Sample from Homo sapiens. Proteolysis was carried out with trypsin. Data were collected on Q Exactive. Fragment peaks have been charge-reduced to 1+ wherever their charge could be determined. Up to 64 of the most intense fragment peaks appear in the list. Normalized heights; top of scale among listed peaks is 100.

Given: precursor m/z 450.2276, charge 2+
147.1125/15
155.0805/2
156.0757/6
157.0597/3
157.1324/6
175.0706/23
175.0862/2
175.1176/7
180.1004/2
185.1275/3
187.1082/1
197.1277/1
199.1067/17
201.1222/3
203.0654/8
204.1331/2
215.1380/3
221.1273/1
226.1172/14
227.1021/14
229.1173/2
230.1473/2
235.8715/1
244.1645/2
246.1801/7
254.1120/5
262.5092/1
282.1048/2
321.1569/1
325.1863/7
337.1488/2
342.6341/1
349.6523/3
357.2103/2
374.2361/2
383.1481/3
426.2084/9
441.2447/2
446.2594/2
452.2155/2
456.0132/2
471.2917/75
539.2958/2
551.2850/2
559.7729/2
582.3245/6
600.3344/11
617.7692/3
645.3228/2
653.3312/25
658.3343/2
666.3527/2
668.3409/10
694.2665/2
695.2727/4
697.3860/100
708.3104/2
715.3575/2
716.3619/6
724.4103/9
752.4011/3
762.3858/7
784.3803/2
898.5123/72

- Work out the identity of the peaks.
  147.1125 is y1, 246.1801 is y2, 374.2361 is y3, 471.2917 is y4, 600.3344 is y5, 697.3860 is y6, 203.0654 is b2, 357.2103 is y3-NH3, 582.3245 is y5-H2O, 282.1048 is b3-H2O, 175.0706 is a2, 199.1067 is internal PE-CO, 226.1172 is internal PQ, 227.1021 is internal PE, 325.1863 is internal PQV, 452.2155 is internal PEPQ, 551.2850 is internal PEPQV

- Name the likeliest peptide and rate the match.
  DSPEPQVK (confident)

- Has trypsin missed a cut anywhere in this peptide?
  It has none.

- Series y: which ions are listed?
  y1, y2, y3, y4, y5 and y6.

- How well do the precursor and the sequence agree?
  From the calculated m/z, 450.2271, an error of +1.2 ppm follows.